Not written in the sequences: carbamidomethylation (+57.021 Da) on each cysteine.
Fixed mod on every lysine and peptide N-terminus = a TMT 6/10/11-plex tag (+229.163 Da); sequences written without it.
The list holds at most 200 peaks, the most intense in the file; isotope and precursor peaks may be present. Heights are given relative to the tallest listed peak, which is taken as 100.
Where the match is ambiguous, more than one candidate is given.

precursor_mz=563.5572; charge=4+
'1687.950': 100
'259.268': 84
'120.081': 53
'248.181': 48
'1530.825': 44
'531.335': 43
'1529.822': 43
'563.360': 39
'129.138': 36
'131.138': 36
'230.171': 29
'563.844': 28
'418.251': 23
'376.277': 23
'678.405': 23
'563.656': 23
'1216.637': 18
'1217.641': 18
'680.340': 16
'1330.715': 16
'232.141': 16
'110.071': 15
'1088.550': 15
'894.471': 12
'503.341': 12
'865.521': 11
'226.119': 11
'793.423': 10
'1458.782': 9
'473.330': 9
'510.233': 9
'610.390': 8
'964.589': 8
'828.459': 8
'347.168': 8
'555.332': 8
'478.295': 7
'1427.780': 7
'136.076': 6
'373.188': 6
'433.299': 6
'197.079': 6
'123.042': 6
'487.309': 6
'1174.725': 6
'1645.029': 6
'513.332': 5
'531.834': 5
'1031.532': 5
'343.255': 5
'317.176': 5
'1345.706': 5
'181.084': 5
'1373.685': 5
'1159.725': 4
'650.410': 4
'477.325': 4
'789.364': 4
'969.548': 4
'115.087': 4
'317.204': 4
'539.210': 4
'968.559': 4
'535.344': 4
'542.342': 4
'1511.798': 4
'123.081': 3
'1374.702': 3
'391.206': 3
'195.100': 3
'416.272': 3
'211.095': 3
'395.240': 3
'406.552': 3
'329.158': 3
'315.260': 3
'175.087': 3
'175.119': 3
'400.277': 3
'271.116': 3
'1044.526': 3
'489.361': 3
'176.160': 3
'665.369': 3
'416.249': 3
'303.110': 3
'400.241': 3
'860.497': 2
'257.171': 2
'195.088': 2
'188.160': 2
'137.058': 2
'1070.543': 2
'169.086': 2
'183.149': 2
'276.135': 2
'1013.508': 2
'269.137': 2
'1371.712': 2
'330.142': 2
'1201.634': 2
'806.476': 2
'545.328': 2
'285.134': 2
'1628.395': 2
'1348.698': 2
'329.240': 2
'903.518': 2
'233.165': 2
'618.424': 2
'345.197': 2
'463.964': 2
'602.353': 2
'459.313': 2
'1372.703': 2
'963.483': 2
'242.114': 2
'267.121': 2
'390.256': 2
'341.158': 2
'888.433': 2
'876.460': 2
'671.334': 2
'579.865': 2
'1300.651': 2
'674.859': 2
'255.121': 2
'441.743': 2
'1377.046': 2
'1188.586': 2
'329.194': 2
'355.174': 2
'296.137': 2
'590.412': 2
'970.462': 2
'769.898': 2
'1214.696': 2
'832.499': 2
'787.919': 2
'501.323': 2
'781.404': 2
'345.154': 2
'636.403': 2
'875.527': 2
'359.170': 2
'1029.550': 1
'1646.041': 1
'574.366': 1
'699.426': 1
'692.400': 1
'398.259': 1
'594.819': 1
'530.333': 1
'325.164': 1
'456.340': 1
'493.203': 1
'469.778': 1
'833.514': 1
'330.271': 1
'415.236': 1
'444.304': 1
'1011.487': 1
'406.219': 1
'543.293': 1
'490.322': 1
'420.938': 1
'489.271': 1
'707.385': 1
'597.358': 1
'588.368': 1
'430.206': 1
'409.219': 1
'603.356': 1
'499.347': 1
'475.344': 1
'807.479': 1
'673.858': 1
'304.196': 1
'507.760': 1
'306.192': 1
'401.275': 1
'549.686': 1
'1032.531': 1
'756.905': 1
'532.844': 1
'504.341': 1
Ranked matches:
1. STIFPQFIGHTIAVYDGR, 0.99
PTMs: only the fixed ones; Chemical formula: C102[13C]4H160N25[15N]O28; Precursor error: -0.1 ppm; Intensity explained: 32%; Backbone bonds with an ion: 15 of 17; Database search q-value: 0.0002; Source protein: Small ribosomal subunit protein uS19 (rpsS, P21476); Location: 38-55; Protein's organism: Bacillus subtilis; Measured neutral mass: 2250.200 Da
Identified fragments: 175.12 y1; 232.14 y2; 347.17 y3; 510.23 y4; 680.34 y6; 793.42 y7; 894.47 y8; 1031.53 y9; 1088.55 y10; 1201.63 y11; 1348.70 y12; 674.86 y12^2; 317.20 b1; 418.25 b2; 531.34 b3; 678.41 b4; 903.52 b6; 329.16 y3-18; 330.14 y3-17; 493.20 y4-17; 876.46 y8-18; 507.76 y9-17^2; 1070.54 y10-18; 400.24 b2-18; 390.26 a2; 503.34 a3; 650.41 a4; 875.53 a6; 296.14 GHT internal; 373.19 FPQ internal; 409.22 IGHT internal; 543.29 PQFIG internal; 110.07 imm. H; 120.08 imm. F; 136.08 imm. Y; 230.17 tag ion; 129.14 reporter ion; 131.14 reporter ion; 504.34 a3 13C; 1032.53 y9 13C

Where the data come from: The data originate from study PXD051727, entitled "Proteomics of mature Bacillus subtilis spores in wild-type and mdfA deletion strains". The sample was prepared from Bacillus subtilis PY79. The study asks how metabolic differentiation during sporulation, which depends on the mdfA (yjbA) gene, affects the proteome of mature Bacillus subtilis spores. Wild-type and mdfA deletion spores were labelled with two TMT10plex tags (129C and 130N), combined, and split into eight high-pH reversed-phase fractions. Sample details: strain: PY79; material: mature spores; extract: high pH reversed-phase peptide fraction; fraction: 7. Protein digestion was performed with trypsin. Measured on Orbitrap Fusion.